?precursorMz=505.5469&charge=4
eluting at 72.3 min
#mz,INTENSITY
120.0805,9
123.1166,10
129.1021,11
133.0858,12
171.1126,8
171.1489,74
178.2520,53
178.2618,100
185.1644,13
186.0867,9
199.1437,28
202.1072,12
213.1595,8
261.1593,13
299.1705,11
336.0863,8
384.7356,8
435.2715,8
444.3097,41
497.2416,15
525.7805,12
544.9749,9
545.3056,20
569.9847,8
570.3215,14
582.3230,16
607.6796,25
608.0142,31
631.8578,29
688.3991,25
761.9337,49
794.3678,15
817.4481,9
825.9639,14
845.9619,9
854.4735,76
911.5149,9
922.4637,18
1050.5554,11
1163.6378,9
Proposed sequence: VVLGQFLVLKKDEDLFR
Certainty: almost certain, 99%
PTMs: none; Calculated mass: 2018.1564 Da; Precursor mass error: +1.0 ppm; Share of listed intensity explained: 64%; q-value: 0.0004; Protein match: Barrier-to-autointegration factor (BANF1, O75531); Observed mass: 2018.158 Da; Order not fixed by the main ion series: D12-D14, L15-R17
Marked peaks: Imm-F at 120.0805 | int. LG at 171.1126 | a2 at 171.1489 | int. VL-CO at 185.1644 | int. GQ at 186.0867 | b2 at 199.1437 | int. VL at 213.1595 | int. FL at 261.1593 | int. LGQ at 299.1705 | y3 at 435.2715 | y8²⁺ at 525.7805 | y14³⁺ at 569.9847 | y14³⁺ isotope at 570.3215 | y9²⁺ at 582.3230 | y15³⁺ at 607.6796 | y15³⁺ isotope at 608.0142 | y10²⁺ at 631.8578 | y11²⁺ at 688.3991 | y12²⁺ at 761.9337 | y6 at 794.3678 | y13-NH3²⁺ at 817.4481 | y13²⁺ at 825.9639 | y14-NH3²⁺ at 845.9619 | y14²⁺ at 854.4735 | y7 at 922.4637 | y8 at 1050.5554 | y9 at 1163.6378

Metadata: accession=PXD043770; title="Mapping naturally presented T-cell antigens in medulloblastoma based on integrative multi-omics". Taxonomy: Homo sapiens. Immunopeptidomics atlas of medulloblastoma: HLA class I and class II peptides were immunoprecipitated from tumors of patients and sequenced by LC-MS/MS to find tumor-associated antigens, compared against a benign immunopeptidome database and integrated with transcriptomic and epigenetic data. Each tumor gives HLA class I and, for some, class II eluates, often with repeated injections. Experimental condition: material: brain tumor tissue; clinical group: medulloblastoma; extract: HLA class II immunoprecipitation (Tü39 and L243). The peptides were not produced by a protease digestion step. Instrument: Orbitrap Fusion Lumos, HCD.